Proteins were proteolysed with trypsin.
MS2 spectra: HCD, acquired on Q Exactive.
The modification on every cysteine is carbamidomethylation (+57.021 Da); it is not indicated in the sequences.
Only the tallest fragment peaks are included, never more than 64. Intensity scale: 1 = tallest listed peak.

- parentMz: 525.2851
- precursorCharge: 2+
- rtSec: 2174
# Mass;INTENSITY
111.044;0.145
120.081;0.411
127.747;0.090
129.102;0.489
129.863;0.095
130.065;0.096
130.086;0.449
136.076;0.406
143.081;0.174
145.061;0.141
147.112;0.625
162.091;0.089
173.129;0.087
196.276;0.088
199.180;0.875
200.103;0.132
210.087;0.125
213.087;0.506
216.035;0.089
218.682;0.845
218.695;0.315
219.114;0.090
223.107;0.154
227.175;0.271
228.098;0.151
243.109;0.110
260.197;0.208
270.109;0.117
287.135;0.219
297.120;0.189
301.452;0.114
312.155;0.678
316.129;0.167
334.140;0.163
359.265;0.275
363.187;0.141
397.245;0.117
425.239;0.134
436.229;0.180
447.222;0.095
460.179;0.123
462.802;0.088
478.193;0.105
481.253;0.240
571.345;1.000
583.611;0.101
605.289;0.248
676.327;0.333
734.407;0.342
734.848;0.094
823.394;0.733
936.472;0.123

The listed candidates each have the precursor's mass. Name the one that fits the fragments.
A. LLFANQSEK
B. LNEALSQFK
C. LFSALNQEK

A; LLFANQSEK. Count the b and y ions that match: 7 for A, 2 for B and 2 for C.

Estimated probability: 99%
Matched peaks:
- a2, 199.180
- y7, 823.394
- y1, 147.112
- y1-H2O, 129.102
- y1-NH3, 130.086
- imm. F, 120.081
- y6, 676.327
- b2, 227.175
- y5, 605.289
- y3, 363.187
- y8, 936.472